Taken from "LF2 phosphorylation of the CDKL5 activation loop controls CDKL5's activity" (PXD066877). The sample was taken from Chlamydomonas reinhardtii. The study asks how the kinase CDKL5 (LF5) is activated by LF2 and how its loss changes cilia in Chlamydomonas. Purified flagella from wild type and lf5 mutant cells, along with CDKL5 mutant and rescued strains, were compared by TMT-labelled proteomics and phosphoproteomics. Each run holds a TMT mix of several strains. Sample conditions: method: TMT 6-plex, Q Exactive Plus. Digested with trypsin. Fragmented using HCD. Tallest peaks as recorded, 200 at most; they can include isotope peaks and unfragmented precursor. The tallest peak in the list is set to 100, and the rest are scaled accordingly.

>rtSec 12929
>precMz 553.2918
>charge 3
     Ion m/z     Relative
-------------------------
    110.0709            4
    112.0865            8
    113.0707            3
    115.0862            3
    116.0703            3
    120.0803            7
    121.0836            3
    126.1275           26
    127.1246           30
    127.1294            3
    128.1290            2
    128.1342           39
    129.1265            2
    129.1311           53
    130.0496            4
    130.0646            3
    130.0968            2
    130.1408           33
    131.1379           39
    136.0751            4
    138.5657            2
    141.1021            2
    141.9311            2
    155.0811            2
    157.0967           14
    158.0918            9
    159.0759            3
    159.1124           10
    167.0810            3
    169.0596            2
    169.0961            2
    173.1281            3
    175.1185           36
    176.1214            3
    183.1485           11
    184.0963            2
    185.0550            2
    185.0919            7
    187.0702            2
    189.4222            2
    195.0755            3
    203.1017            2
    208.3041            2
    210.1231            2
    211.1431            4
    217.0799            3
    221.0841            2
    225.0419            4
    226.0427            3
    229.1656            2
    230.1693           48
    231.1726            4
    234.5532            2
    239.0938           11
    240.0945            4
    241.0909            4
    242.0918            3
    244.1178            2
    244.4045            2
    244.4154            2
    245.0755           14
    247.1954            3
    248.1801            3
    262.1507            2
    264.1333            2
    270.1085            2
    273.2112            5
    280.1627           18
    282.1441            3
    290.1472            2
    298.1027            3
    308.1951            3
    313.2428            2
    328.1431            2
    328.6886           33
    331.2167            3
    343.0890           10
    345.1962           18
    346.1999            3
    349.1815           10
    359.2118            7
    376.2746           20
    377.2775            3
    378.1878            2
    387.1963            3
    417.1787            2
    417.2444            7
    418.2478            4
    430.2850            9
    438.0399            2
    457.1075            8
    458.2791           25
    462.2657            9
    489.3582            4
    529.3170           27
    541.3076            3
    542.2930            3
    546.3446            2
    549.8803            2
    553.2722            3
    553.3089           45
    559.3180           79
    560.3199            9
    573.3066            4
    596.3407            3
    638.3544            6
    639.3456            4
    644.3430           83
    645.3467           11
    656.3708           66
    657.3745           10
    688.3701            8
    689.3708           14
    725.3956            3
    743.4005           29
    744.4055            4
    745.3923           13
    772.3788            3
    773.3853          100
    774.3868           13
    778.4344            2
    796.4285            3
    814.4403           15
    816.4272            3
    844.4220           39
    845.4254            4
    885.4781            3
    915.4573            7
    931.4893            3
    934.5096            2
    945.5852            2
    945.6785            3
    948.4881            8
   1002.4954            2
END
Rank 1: [TMT6plex]-DIADEAASPPISSR
Match confidence: 99%
PTMs: a TMT 6/10/11-plex tag on the N-terminus; Molecular formula: C67[13C]4H117N18[15N]O26; Calculated mass: 1656.8522 Da; Precursor mass error: +0.8 ppm; Explained intensity: 77%; Bonds covered: 13 of 13; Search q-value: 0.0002; Protein: Uncharacterized protein (CHLRE_03g169750v5, A8IEU5); Residues: 184-197; Taxon: Chlamydomonas reinhardtii; Stretches of unproven order: none
Labelled peaks:
175.1185: y1
262.1507: y2
349.1815: y3
462.2657: y4
559.3180: y5
280.1627: y5++
656.3708: y6
328.6886: y6++
743.4005: y7
814.4403: y8
885.4781: y9
345.1962: b1
458.2791: b2
529.3170: b3
644.3430: b4
773.3853: b5
844.4220: b6
915.4573: b7
1002.4954: b8
158.0918: y1-NH3
541.3076: y5-H2O
542.2930: y5-NH3
638.3544: y6-H2O
639.3456: y6-NH3
725.3956: y7-H2O
796.4285: y8-H2O
430.2850: a2
745.3923: a5
816.4272: a6
157.0967: internal SP-CO
159.0759: internal AS
167.0810: internal SP-H2O
183.1485: internal PI-CO
185.0919: internal SP
187.0702: internal AD
211.1431: internal PI
217.0799: internal DE-CO
245.0755: internal DE
264.1333: internal SPP-H2O
282.1441: internal SPP
308.1951: internal PPI
112.0865: Imm-R-NH3
230.1693: intact tag
126.1275: reporter ion
127.1246: reporter ion
127.1294: reporter ion
128.1290: reporter ion
128.1342: reporter ion
129.1265: reporter ion
129.1311: reporter ion
130.1408: reporter ion
131.1379: reporter ion
176.1214: y1 iso1
231.1726: intact tag iso1
346.1999: b1 iso1
560.3199: y5 iso1
645.3467: b4 iso1
657.3745: y6 iso1
744.4055: y7 iso1
774.3868: b5 iso1
845.4254: b6 iso1